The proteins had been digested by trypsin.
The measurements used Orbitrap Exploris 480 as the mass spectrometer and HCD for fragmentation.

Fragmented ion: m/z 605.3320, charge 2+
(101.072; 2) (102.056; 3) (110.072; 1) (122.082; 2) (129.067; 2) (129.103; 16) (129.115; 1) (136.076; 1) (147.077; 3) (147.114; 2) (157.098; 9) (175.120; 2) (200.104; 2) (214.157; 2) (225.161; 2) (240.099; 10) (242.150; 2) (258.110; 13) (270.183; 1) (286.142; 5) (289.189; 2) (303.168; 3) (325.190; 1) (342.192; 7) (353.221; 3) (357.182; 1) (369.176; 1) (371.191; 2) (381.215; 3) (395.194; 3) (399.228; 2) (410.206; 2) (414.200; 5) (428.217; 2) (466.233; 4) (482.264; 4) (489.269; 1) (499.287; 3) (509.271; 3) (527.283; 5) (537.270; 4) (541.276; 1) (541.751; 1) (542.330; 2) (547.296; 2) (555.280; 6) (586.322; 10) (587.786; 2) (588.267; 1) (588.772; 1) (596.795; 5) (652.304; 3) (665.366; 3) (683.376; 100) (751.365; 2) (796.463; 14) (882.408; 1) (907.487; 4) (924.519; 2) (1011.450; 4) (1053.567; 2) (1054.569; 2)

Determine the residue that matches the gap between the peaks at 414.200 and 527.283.
The observed gap, 113.083, agrees with the residue mass of leucine or isoleucine (L/I), 113.084.

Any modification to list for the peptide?
No.

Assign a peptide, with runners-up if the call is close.
GVEQLPPAEAAK (99%)

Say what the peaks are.
147.114 -> y1, 289.189 -> y3, 489.269 -> y5, 586.322 -> y6, 683.376 -> y7, 342.192 -> y7^2, 796.463 -> y8, 924.519 -> y9, 1053.567 -> y10, 157.098 -> b2, 286.142 -> b3, 414.200 -> b4, 527.283 -> b5, 665.366 -> y7-H2O, 907.487 -> y9-NH3, 509.271 -> b5-H2O, 129.103 -> a2, 499.287 -> a5, 214.157 -> int QL-CO, 240.099 -> int EQ-H2O, 242.150 -> int QL, 258.110 -> int EQ, 357.182 -> int VEQ, 369.176 -> int PAEA, 395.194 -> int PPAE, 466.233 -> int PPAEA, 537.270 -> int PPAEAA, 101.072 -> Q immonium, 102.056 -> E immonium, 1054.569 -> y10 13C
Looks chimeric with: AQEMVSTEMGK (2+), giving 200.104 -> b2, 652.304 -> y6, 751.365 -> y7, 882.408 -> y8, 1011.450 -> y9